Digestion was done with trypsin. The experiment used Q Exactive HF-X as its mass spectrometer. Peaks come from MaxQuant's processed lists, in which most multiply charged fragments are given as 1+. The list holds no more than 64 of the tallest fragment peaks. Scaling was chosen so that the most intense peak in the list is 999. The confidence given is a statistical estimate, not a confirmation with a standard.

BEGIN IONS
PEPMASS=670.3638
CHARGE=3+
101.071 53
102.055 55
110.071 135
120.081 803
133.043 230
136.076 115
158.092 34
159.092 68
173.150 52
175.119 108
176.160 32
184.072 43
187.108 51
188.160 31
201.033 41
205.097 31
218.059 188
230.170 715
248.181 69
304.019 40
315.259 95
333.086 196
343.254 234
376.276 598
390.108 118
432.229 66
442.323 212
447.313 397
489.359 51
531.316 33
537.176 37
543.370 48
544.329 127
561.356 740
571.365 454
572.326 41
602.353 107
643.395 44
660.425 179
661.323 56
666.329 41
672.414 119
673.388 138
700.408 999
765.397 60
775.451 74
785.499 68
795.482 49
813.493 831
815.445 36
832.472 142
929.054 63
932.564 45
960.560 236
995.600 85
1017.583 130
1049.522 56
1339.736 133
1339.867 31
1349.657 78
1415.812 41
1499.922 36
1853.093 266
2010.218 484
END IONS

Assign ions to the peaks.
b4 700.408; b5 813.493; Imm-F 120.081; y3 561.356; cleaved tag 230.170; y1 376.276; b3 571.365; y2 447.313; b6 960.560; b1 343.254; Imm-C(cam) 133.043; b2 442.323; internal C[Carbamidomethyl]GD 333.086; internal GC[Carbamidomethyl] 218.059; y4 660.425; y6 832.472; b7 1017.583; y3-NH3 544.329; a4 672.414; internal GC[Carbamidomethyl]GD 390.108; a1 315.259; b10 1349.657; y5 775.451; a5 785.499; y8 1049.522; Imm-E 102.055; b5-H2O 795.482; a3 543.370; a6 932.564; y4-NH3 643.395; y6-NH3 815.445; internal FG 205.097

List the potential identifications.
[TMT6plex]-IVEELFGC[Carbamidomethyl]GDVNAK[TMT6plex] (near certain, 99%)

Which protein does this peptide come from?
KN motif and ankyrin repeat domain-containing protein 1 (KANK1, Q14678), residues 1216 to 1229.